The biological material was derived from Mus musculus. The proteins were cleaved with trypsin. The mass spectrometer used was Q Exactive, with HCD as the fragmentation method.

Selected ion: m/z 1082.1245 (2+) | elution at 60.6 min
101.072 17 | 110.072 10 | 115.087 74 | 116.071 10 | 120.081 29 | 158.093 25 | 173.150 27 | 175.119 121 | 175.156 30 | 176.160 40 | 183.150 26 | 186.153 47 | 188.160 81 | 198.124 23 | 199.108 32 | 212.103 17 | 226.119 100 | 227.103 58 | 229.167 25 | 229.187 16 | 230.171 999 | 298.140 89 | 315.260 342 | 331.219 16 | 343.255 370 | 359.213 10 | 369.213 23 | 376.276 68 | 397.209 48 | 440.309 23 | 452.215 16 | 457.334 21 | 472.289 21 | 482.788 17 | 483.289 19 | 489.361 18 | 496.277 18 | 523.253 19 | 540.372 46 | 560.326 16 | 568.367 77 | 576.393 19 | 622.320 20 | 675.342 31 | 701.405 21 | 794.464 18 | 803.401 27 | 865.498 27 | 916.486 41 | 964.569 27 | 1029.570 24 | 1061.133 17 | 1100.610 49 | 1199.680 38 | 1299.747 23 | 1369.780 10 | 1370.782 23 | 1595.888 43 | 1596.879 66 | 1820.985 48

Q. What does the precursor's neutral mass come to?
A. Neutral mass: 2162.234 Da; formula: (m/z − 1.00728) × 2.

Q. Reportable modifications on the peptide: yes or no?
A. Yes. Modification(s): a TMT 6/10/11-plex tag on the N-terminus.

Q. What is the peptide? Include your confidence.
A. [TMT6plex]-LPQPEAVVALLQGVQTDR (0.99)

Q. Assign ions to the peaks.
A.
  230.171 intact tag
  343.255 b1
  315.260 a1
  175.119 y1
  298.140 int PEA
  568.367 b3
  1596.879 y15 isotope
  1100.610 y10
  397.209 int PEAV
  1820.985 y17
  540.372 a3
  1595.888 y15
  916.486 y8
  1199.680 y11
  675.342 y6
  803.401 y7
  865.498 b6
  964.569 b7
  158.093 y1-NH3
  1029.570 y9
  440.309 b2
  622.320 int PQPEAV
  523.253 int PQPEA
  794.464 b5
  496.277 int PEAVV
  101.072 immonium Q
  452.215 int PQPE
  1369.780 y13

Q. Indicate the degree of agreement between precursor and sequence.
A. We calculate m/z 1082.1204, so the error is +3.8 ppm.

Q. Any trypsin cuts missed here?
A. Missed sites: 0.

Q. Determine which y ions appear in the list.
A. y1, y6, y7, y8, y9, y10, y11, y13, y15 and y17.